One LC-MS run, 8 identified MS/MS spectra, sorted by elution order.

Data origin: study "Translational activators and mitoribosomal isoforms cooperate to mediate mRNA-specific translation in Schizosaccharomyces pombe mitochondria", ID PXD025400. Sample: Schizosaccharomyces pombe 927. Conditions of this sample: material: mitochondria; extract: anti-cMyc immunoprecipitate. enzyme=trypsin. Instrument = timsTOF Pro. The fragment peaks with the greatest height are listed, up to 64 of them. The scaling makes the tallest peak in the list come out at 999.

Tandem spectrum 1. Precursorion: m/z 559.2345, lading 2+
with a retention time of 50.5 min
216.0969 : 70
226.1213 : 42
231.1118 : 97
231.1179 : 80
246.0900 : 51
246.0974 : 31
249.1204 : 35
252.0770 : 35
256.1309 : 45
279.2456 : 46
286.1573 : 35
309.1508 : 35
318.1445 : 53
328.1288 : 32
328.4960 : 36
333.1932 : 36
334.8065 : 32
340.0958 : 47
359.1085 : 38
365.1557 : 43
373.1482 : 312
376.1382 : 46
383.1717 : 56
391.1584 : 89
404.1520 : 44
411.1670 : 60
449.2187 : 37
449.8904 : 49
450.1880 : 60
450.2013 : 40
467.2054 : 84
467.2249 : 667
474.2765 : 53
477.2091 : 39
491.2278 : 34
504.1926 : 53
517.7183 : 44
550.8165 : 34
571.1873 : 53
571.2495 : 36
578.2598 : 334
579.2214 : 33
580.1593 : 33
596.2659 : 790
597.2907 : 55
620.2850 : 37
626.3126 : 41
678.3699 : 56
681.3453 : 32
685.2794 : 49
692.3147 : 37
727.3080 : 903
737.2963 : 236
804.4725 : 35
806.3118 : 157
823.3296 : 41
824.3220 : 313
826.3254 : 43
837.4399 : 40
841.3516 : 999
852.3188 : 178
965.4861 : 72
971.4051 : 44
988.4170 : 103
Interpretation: EFNMEYER
Probability correct: 0.99
Modifications: none | Theoretical neutral mass: 1116.4546 Da | From protein: Protein bem46 (bem46, P54069) | Organism: Schizosaccharomyces pombe
Interpreted peaks:
* 467.2249 = y3
* 596.2659 = y4
* 727.3080 = y5
* 841.3516 = y6
* 988.4170 = y7
* 391.1584 = b3
* 449.2187 = y3-H2O
* 450.2013 = y3-NH3
* 578.2598 = y4-H2O
* 824.3220 = y6-NH3
* 373.1482 = b3-H2O
* 504.1926 = b4-H2O
* 249.1204 = a2
* 246.0900 = int(NM)

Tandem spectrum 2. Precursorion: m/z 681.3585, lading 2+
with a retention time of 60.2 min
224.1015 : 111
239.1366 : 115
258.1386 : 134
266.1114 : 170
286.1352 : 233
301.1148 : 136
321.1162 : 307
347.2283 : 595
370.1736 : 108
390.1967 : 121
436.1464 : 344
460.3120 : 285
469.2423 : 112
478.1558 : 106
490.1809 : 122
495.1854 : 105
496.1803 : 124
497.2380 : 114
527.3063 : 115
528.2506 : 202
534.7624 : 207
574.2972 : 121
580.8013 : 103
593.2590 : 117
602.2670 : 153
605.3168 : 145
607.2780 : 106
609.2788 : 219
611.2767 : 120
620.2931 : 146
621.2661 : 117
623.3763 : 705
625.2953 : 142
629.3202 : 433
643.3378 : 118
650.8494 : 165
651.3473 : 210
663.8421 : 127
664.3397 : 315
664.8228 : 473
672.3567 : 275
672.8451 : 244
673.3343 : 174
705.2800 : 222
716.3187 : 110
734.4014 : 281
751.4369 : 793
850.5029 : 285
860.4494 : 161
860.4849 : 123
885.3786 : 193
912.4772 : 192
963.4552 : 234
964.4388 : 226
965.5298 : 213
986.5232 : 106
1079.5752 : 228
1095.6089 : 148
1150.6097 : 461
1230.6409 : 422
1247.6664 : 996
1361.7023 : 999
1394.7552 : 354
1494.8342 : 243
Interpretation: NPANDVQYISIK
Probability correct: 0.99
Modifications: none | Theoretical neutral mass: 1360.6987 Da | From protein: Eukaryotic translation initiation factor 3 subunit D (moe1, O94236) | Organism: Schizosaccharomyces pombe
Interpreted peaks:
* 347.2283 = y3
* 460.3120 = y4
* 623.3763 = y5
* 751.4369 = y6
* 850.5029 = y7
* 965.5298 = y8
* 1079.5752 = y9
* 1150.6097 = y10
* 1247.6664 = y11
* 611.2767 = b6
* 734.4014 = y6-NH3
* 1230.6409 = y11-NH3
* 266.1114 = b3-NH3
* 495.1854 = b5-NH3
* 885.3786 = b8-NH3
* 672.3567 = parent-H2O++
* 672.8451 = parent-NH3++
* 1361.7023 = parent
* 301.1148 = int(AND)
* 497.2380 = int(PANDV)
* 625.2953 = int(PANDVQ)

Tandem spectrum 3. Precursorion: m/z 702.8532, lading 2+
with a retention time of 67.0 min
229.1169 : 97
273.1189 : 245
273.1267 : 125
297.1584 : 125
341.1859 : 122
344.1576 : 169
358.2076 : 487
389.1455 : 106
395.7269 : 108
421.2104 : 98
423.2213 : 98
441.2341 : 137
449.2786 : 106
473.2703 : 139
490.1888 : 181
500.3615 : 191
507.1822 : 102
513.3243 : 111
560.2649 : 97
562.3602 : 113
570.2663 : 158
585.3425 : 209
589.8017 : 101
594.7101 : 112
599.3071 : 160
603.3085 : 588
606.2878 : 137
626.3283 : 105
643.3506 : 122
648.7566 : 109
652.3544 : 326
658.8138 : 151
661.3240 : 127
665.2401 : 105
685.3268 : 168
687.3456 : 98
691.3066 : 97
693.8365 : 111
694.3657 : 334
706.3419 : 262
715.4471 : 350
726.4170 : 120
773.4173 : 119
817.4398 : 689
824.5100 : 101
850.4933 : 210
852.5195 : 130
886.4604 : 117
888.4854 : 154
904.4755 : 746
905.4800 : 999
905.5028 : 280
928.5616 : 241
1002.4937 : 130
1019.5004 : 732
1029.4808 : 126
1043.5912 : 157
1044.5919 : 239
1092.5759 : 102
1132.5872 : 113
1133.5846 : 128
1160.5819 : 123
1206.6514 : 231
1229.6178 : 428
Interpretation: GTNLDSLTEDAIR
Probability correct: 0.90
Modifications: none | Theoretical neutral mass: 1403.6892 Da | From protein: DSC E3 ubiquitin ligase complex subunit 3 (dsc3, Q9HE10) | Organism: Schizosaccharomyces pombe
Interpreted peaks:
* 603.3085 = y5
* 817.4398 = y7
* 904.4755 = y8
* 1019.5004 = y9
* 1132.5872 = y10
* 273.1189 = b3
* 886.4604 = y8-H2O
* 1133.5846 = y10 isotope

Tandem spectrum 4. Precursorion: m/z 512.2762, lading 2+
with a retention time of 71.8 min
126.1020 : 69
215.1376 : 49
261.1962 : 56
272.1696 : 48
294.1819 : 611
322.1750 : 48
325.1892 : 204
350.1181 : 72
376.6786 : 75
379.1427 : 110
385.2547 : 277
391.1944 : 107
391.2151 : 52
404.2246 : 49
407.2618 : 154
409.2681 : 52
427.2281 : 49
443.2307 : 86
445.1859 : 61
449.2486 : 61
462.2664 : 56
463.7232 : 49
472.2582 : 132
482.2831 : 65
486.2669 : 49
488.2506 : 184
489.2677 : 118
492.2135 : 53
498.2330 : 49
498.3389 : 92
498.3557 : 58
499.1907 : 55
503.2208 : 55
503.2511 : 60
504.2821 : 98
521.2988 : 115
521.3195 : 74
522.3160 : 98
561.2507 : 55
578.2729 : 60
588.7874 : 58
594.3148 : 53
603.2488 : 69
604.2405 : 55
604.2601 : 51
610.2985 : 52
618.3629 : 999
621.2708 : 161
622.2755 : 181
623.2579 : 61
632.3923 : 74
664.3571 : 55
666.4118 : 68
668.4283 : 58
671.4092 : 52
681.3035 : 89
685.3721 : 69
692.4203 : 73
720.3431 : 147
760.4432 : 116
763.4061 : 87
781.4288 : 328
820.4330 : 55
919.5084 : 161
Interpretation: ELYPNIFK
Probability correct: 0.98
Modifications: none | Theoretical neutral mass: 1022.5437 Da | From protein: Uncharacterized carboxypeptidase C24C9.08 (SPAC24C9.08, O13968) | Organism: Schizosaccharomyces pombe
Interpreted peaks:
* 294.1819 = y2
* 407.2618 = y3
* 521.2988 = y4
* 618.3629 = y5
* 781.4288 = y6
* 391.2151 = y6++
* 503.2511 = b4
* 504.2821 = y4-NH3
* 215.1376 = a2
* 325.1892 = int(PNI)
* 472.2582 = int(PNIF)
* 488.2506 = int(LYPN)

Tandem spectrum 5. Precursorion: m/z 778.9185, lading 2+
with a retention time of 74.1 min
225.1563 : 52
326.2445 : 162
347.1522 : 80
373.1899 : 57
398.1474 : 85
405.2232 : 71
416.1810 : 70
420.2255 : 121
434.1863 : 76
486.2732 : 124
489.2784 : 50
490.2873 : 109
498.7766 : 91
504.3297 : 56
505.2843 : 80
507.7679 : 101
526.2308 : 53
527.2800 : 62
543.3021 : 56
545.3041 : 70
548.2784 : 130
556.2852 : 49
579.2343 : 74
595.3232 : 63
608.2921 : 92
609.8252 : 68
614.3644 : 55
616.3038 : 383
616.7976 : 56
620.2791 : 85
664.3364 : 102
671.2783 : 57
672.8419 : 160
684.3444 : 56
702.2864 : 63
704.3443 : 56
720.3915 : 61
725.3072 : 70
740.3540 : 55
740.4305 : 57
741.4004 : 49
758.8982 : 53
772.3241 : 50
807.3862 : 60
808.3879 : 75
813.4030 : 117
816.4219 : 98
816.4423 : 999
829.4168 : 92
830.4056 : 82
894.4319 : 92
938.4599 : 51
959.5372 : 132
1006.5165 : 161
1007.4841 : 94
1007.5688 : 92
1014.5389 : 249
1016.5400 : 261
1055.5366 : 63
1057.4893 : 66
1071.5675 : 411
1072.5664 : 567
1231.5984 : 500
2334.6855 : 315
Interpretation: VLIC(cam)GPTPMVNSLR
Probability correct: 0.90
Modifications: carbamidomethylation on C4 | Theoretical neutral mass: 1555.8215 Da | From protein: NADH-cytochrome b5 reductase 1 (cbr1, O74557) | Organism: Schizosaccharomyces pombe
Interpreted peaks:
* 489.2784 = y4
* 816.4423 = y7
* 1014.5389 = y9
* 507.7679 = y9++
* 1071.5675 = y10
* 1231.5984 = y11
* 616.3038 = y11++
* 672.8419 = y12++
* 326.2445 = b3
* 486.2732 = b4
* 543.3021 = b5
* 741.4004 = b7
* 498.7766 = y9-H2O++
* 527.2800 = y10-H2O++
* 664.3364 = y12-NH3++
* 720.3915 = y13-H2O++

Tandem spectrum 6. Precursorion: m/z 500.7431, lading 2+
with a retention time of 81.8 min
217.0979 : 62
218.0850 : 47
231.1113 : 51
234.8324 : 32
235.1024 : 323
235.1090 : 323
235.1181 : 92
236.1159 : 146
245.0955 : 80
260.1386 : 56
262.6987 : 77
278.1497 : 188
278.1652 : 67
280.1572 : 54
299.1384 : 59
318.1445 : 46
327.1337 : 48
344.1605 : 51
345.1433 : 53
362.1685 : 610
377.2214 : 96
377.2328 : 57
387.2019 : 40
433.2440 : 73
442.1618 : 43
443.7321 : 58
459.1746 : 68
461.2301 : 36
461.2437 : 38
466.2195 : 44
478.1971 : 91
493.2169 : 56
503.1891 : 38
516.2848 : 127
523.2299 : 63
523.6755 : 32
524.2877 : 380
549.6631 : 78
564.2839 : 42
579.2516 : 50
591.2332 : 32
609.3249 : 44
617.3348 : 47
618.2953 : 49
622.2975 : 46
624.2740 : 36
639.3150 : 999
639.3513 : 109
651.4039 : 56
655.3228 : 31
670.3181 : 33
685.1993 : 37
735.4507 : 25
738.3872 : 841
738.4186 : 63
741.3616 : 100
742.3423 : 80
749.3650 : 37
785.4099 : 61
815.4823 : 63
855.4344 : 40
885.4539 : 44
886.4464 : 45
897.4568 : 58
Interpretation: DFVDFVMK
Probability correct: 0.99
Modifications: none | Theoretical neutral mass: 999.4736 Da | From protein: Zinc-type alcohol dehydrogenase-like protein C16A3.02c (SPBC16A3.02c, O42909) | Organism: Schizosaccharomyces pombe
Interpreted peaks:
* 278.1497 = y2
* 377.2214 = y3
* 524.2877 = y4
* 639.3150 = y5
* 738.3872 = y6
* 885.4539 = y7
* 362.1685 = b3
* 624.2740 = b5
* 622.2975 = y5-NH3
* 245.0955 = b2-H2O
* 344.1605 = b3-H2O
* 235.1090 = a2

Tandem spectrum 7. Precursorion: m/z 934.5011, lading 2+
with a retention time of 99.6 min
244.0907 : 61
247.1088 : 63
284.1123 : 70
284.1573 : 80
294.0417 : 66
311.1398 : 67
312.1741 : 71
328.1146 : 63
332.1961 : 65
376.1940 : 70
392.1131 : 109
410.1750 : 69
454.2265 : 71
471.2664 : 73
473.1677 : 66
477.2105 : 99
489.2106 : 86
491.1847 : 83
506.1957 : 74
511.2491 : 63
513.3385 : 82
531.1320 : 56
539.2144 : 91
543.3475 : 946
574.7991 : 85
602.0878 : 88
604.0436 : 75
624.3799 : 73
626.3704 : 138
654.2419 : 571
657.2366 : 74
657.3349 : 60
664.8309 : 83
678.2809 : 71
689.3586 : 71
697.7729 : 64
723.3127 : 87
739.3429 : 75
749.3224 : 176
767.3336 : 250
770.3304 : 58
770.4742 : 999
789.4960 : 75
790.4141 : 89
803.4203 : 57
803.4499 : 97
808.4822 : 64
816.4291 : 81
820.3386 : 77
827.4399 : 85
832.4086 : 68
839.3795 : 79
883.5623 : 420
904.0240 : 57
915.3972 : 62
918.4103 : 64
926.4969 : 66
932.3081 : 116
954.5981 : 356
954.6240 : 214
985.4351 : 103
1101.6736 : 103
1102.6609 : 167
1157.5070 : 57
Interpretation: YVM(ox)EDLFAIGGIPSVLK
Probability correct: 0.99
Modifications: oxidation on M3 | Theoretical neutral mass: 1866.9801 Da | From protein: Dihydroxy-acid dehydratase, mitochondrial (SPAC17G8.06c, Q10318) | Organism: Schizosaccharomyces pombe
Interpreted peaks:
* 543.3475 = y5
* 770.4742 = y8
* 883.5623 = y9
* 954.5981 = y10
* 1101.6736 = y11
* 803.4203 = y15++
* 410.1750 = b3
* 539.2144 = b4
* 654.2419 = b5
* 767.3336 = b6
* 985.4351 = b8
* 749.3224 = b6-H2O
* 247.1088 = int(VM(ox))
* 332.1961 = int(LFA)
* 392.1131 = int(M(ox)ED)

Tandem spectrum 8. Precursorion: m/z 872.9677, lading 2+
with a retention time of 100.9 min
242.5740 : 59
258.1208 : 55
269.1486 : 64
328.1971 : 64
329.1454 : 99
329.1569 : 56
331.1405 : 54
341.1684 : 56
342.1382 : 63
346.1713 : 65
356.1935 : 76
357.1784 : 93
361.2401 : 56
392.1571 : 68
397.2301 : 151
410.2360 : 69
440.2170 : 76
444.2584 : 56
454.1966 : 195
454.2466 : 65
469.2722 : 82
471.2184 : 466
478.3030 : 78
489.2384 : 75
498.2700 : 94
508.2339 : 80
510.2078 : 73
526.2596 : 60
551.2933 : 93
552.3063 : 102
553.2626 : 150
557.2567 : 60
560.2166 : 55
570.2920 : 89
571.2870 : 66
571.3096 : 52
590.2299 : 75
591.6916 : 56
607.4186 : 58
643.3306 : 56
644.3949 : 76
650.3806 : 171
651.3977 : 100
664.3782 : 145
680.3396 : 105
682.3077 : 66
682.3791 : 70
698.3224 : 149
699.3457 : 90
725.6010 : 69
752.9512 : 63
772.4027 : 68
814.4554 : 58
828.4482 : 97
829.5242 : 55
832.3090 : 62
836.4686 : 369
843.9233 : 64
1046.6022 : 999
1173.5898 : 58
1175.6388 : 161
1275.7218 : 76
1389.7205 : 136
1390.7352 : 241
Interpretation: AANVDVEPIWATIFAK
Probability correct: 0.90
Modifications: none | Theoretical neutral mass: 1743.9196 Da
Interpreted peaks:
* 478.3030 = y4
* 650.3806 = y6
* 836.4686 = y7
* 1046.6022 = y9
* 1175.6388 = y10
* 1389.7205 = y12
* 356.1935 = b4
* 471.2184 = b5
* 570.2920 = b6
* 828.4482 = y15-H2O++
* 454.1966 = b5-NH3
* 553.2626 = b6-NH3
* 682.3077 = b7-NH3
* 328.1971 = a4
* 329.1454 = int(NVD)